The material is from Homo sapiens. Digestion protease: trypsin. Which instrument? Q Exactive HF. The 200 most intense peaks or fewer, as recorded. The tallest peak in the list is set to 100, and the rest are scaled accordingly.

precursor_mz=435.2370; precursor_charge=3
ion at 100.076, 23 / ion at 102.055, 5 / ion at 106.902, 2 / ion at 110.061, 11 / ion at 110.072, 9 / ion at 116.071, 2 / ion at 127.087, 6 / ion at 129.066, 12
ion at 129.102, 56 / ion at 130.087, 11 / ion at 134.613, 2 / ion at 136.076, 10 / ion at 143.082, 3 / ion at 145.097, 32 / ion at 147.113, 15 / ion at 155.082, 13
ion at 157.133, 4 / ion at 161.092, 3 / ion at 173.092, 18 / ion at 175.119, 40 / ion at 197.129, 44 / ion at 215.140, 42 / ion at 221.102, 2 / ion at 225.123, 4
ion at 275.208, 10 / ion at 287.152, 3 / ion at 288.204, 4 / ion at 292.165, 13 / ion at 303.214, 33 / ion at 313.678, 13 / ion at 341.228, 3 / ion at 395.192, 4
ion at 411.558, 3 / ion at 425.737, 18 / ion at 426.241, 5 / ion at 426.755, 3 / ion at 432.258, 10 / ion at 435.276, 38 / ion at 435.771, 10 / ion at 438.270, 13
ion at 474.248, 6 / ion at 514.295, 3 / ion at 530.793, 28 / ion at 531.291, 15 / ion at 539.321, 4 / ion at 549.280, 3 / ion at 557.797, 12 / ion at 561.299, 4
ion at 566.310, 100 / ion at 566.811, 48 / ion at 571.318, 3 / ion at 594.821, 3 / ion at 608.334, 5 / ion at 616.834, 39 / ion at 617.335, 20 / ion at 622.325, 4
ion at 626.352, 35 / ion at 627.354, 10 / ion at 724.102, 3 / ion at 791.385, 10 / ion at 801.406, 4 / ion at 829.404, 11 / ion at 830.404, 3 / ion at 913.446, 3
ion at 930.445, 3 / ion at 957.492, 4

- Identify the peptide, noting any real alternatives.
  * ATAIRTEEEKR (firm)

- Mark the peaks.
  y9++ = 566.31; y9++ 13C = 566.81; y1 = 175.12; y10++ = 616.83; y2 = 303.21; a2 = 145.10; y8++ = 530.79; y10++ 13C = 617.34; b2 = 173.09; y8++ 13C = 531.29; b2-H2O = 155.08; y9-NH3++ = 557.80; y3 = 432.26; y6 = 791.39; y7++ = 474.25; immonium E = 102.06; y4 = 561.30; y10+++ = 411.56; int(AIR) = 341.23